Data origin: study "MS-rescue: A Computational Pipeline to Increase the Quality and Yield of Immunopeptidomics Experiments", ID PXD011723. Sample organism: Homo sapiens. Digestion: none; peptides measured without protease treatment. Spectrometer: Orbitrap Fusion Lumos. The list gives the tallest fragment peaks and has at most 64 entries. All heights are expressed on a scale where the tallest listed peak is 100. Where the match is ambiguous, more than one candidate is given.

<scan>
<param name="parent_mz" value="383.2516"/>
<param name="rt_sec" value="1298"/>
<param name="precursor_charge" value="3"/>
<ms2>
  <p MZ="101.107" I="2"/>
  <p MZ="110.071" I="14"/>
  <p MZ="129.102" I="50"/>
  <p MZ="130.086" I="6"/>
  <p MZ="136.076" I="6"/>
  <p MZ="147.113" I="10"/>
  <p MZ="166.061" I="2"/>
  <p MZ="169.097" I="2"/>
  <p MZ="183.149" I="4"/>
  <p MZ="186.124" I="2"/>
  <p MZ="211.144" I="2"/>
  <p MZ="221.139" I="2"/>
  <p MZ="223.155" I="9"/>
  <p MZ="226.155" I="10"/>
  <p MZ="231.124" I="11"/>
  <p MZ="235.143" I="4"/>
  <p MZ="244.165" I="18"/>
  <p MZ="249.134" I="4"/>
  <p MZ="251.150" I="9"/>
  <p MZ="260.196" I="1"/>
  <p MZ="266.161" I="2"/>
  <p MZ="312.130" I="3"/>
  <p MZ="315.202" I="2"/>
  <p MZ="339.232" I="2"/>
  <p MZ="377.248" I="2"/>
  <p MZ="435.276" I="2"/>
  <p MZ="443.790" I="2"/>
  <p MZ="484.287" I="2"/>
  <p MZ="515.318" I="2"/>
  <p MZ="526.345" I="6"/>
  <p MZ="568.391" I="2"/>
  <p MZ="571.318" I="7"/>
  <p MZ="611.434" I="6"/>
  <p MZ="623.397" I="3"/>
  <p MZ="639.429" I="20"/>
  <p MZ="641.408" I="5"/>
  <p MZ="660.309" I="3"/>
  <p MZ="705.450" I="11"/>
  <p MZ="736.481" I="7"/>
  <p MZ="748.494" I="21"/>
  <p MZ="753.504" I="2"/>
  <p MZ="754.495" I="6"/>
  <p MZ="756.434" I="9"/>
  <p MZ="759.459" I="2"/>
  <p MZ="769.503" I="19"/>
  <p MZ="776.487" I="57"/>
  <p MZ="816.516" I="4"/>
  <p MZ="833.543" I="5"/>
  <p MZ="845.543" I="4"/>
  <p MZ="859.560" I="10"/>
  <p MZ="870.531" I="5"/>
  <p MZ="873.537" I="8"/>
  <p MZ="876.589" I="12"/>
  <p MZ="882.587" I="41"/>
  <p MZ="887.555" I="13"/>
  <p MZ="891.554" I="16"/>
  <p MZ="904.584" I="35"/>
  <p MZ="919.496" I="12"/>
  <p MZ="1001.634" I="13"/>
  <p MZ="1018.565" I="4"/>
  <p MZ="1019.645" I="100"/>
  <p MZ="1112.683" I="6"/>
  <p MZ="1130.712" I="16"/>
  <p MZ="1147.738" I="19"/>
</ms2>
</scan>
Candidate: KHLKRVAAPK [almost certain]
Modified residues: none
Molecular formula: C52H94N18O11
Calculated monoisotopic mass: 1146.7349 Da
Share of listed intensity explained: 59%
Bonds covered: 7 of 9
Measured neutral mass: 1146.733 Da
Ions assigned: 147.113 y1 +K, 244.165 y2 +P, 315.202 y3 +A, 641.408 y6 +RVA, 769.503 y7 +K, 882.587 y8 +L, 1019.645 y9 +H, 266.161 b2 +KH, 833.543 b7, 904.584 b8 +A, 1001.634 b9 +P, 129.102 y1-H2O, 130.086 y1-NH3, 226.155 y2-H2O, 249.134 b2-NH3, 816.516 b7-NH3, 887.555 b8-NH3, 443.790 b8-H2O++, 101.107 a1, 876.589 a8, 377.248 precursor-H2O+++, 1147.738 precursor, 169.097 int. AP, 223.155 int. HL-CO, 251.150 int. HL, 110.071 imm(H)